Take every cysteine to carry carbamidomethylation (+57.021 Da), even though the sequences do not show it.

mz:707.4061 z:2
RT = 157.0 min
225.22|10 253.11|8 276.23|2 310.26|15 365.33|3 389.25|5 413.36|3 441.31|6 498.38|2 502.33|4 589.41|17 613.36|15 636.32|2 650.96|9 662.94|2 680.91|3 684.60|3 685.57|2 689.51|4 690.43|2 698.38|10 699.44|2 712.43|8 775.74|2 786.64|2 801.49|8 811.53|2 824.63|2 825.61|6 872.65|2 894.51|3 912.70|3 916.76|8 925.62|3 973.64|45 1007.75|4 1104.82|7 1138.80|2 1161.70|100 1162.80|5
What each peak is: 225.22 is a2, 253.11 is b2, 276.23 is y2, 310.26 is b3, 389.25 is y3, 413.36 is a4, 441.31 is b4, 498.38 is b5, 502.33 is y4, 589.41 is y5, 613.36 is b6, 698.38 is parent-H2O(2+), 712.43 is b7, 801.49 is y7, 825.61 is b8, 894.51 is b9-H2O, 912.70 is b9, 973.64 is y9, 1007.75 is b10-H2O, 1138.80 is b11, 1161.70 is y11, 1162.80 is y11 M+1
Call: [Delta:H(2)C(2)]-ILGMGDVLSLIEK (prob. 0.75)
Neutral mass: 1412.798 Da

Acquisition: Material from Staphylococcus aureus subsp. aureus str. Newman was analysed. The sample: strain: Newman; material: cells; medium: chemically defined medium without methionine; treatment: methionine addition after methionine deprivation; dose: 10 mM methionine; time: 240 min after methionine addition; method: Orbitrap Elite, label-free. Enzyme: trypsin. The technique used to fragment the peptides was CID. Fragments were measured at unit resolution, so match them within 0.5 m/z.